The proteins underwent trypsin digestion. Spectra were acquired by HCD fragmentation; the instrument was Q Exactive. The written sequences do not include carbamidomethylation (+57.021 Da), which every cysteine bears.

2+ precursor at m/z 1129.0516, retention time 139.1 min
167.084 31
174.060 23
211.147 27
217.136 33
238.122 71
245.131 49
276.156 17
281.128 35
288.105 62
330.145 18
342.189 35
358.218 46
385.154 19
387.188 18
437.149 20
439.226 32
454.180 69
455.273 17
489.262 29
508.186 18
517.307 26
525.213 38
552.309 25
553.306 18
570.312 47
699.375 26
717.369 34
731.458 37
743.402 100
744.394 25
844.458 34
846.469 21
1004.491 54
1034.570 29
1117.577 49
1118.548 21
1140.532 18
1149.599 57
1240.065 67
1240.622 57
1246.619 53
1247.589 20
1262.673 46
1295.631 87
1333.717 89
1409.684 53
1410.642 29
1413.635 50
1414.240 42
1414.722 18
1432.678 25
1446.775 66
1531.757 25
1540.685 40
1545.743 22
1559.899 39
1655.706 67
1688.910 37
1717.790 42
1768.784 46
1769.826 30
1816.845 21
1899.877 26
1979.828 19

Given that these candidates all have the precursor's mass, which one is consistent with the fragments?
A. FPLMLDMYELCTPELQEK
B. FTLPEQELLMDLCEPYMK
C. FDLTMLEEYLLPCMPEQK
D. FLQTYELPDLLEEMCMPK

Option A. Totals of matched b and y ions: 17 for A, 1 for B, 0 for C and 1 for D.

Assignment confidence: very strong, 99%
Assignments:
y2 276.156
y4 517.307
y6 743.402
y7 844.458
y8 1004.491
y9 1117.577
y10 1246.619
y11 1409.684
y12 1540.685
y13 1655.706
y15 1899.877
b2 245.131
b3 358.218
b4 489.262
b6 717.369
b9 1140.532
b11 1413.635
y3-17 387.188
b6-18 699.375
a2 217.136
internal-PLM 342.189
internal-PLML 455.273